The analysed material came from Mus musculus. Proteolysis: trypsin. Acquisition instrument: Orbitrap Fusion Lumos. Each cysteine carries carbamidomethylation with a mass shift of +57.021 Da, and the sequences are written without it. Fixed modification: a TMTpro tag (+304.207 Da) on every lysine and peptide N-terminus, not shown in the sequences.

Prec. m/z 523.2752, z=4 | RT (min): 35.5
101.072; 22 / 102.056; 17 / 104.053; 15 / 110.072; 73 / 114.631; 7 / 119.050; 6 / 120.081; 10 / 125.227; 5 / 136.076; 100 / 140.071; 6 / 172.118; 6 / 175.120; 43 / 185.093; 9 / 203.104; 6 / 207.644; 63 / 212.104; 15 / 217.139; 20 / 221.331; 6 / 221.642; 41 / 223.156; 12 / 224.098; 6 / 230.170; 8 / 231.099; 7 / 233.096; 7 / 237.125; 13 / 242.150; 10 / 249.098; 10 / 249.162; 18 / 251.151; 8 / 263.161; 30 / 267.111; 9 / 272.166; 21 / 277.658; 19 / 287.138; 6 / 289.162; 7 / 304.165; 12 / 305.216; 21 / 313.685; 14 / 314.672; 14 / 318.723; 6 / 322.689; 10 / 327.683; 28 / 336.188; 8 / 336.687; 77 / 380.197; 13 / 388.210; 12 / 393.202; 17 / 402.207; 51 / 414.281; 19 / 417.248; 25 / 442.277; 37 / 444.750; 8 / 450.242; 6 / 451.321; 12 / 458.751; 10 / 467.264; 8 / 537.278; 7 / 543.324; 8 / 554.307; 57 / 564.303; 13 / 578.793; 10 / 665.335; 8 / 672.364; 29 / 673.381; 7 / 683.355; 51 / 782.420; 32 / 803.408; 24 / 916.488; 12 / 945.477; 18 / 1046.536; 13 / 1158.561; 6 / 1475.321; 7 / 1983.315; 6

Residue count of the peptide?
It contains 14 residues.

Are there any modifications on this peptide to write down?
No, nothing to report.

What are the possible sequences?
HTEMIQTYVEHIER
Conf.: 99%
Alternative assignments: none in contention

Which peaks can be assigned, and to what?
immonium Q 101.072
immonium E 102.056
immonium M 104.053
immonium H 110.072
immonium Y 136.076
y1 175.120
int. TE-CO 203.104
b1(2+) 221.642
int. HI-CO 223.156
int. TE 231.099
int. IQ 242.150
int. EH-H2O 249.098
int. HI 251.151
b2-H2O(2+) 263.161
int. EH 267.111
b2(2+) 272.166
y4(2+) 277.658
y2-NH3 287.138
y2 304.165
tag ion 305.216
b3-H2O(2+) 327.683
b3(2+) 336.687
int. EHI 380.197
b4-H2O(2+) 393.202
b4(2+) 402.207
a1 414.281
y3 417.248
b1 442.277
b5(2+) 458.751
y4-NH3 537.278
b2 543.324
y4 554.307
b7-H2O(2+) 564.303
y9-H2O(2+) 578.793
y5-H2O 665.335
b3 672.364
y5 683.355
y6 782.420
b4 803.408
b5 916.488
y7 945.477
y8 1046.536

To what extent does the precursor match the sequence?
The deviation from the calculated m/z of 523.2720 is +6.2 ppm.

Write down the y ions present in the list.
y1, y2, y3, y4, y5, y6, y7 and y8.

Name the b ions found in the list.
b1, b2, b3, b4 and b5.

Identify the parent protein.
C-Jun-amino-terminal kinase-interacting protein 3 (Mapk8ip3, Q9ESN9), residues 168 to 181.